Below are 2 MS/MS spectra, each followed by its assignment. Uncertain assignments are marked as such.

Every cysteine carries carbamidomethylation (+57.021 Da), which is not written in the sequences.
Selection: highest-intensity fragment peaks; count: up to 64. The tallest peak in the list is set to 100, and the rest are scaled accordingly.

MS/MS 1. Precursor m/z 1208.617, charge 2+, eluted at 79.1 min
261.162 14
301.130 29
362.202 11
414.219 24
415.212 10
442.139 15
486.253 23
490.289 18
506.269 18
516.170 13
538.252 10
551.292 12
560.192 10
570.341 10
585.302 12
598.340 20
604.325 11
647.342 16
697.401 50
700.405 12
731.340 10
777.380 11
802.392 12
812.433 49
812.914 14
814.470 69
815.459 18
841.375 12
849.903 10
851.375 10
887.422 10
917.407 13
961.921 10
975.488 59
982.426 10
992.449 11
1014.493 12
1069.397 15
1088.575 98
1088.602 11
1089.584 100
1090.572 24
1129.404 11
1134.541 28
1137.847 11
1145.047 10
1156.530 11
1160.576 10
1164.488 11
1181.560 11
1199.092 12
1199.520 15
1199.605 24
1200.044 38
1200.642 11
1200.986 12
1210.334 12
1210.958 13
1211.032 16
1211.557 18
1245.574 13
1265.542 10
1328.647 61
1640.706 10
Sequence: no confident match
Observed mass: 2415.219 Da

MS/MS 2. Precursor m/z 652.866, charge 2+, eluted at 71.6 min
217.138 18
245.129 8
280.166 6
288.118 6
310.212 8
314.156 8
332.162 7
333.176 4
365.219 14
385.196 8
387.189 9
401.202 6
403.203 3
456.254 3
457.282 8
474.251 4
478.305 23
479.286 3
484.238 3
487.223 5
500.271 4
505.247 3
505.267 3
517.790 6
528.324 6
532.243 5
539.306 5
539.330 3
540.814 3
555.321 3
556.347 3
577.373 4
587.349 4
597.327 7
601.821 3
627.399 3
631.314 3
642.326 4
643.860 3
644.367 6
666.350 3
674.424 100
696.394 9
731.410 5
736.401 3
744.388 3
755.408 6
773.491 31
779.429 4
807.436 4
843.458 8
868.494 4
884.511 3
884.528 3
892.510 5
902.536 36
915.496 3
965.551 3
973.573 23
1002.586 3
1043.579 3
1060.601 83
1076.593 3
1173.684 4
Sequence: MISAEVPVLFAK
How sure: 0.75
Observed mass: 1303.717 Da
Identified fragments: [(365.219, "y3"), (478.305, "y4"), (577.373, "y5"), (674.424, "y6"), (773.491, "y7"), (902.536, "y8"), (973.573, "y9"), (1060.601, "y10"), (1173.684, "y11"), (587.349, "y11 2+"), (245.129, "b2"), (332.162, "b3"), (403.203, "b4"), (532.243, "b5"), (631.314, "b6"), (884.528, "y8-H2O"), (1043.579, "y10-NH3"), (314.156, "b3-H2O"), (385.196, "b4-H2O"), (217.138, "a2"), (643.860, "parent-H2O 2+"), (288.118, "internal-SAE"), (310.212, "internal-PVL"), (387.189, "internal-SAEV"), (401.202, "internal-ISAE"), (457.282, "internal-PVLF")]

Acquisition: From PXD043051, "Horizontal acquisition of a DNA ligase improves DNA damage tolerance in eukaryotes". Organism: Adineta vaga. Sample conditions: material: whole animal soluble protein extract. Proteins were digested with trypsin. Instrument | timsTOF Pro.